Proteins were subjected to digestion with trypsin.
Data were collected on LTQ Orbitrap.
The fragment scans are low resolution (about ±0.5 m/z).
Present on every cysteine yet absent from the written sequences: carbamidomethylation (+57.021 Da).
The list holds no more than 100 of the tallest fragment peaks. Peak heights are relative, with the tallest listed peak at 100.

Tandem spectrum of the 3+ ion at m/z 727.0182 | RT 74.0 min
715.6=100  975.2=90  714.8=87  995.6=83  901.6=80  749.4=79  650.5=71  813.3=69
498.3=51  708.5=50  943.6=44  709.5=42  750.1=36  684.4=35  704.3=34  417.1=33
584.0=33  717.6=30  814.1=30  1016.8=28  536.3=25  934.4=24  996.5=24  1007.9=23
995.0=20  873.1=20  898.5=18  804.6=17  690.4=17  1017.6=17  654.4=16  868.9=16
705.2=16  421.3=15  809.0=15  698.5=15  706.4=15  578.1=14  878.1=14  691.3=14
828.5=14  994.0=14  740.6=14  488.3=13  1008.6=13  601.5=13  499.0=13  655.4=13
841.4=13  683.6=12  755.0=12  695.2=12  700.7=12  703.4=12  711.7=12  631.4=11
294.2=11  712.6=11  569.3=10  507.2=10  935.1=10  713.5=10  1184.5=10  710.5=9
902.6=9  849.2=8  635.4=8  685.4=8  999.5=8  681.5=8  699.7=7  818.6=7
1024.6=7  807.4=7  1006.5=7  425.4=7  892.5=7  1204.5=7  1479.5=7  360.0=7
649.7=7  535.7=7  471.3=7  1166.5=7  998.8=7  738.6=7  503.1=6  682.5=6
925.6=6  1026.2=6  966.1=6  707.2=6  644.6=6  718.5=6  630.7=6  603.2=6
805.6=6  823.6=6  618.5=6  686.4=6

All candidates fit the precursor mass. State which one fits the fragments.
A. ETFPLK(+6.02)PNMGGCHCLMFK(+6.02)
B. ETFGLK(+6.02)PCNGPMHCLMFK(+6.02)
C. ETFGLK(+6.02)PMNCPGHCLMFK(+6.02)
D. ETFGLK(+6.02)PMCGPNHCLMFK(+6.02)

ETFGLK(+6.02)PMNCPGHCLMFK(+6.02), labeled C. b and y ions that find a matching peak: 7 for A, 12 for B, 18 for C and 13 for D.

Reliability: 99%
Peak labels: y16(2+) at 975.2 | y8 at 995.6 | y15(2+) at 901.6 | y12(2+) at 749.4 | y16(3+) at 650.5 | y8(2+) at 498.3 | y17(3+) at 684.4 | y5 at 704.3 | b15(3+) or b10-H2O(2+) at 584.0 | y8 isotope at 996.5 | y14(2+) at 873.1 | y7 at 898.5 | a6 at 654.4 | y5 isotope at 705.2 | y6(2+) at 421.3 | y15(3+) at 601.5 | y6 at 841.4 | y11(2+) at 700.7 | b10 at 1184.5 | y10(2+) at 635.4 | b14(2+) at 818.6 | b9 at 1024.6 | b9-H2O at 1006.5 | b10-H2O at 1166.5 | b13(2+) at 738.6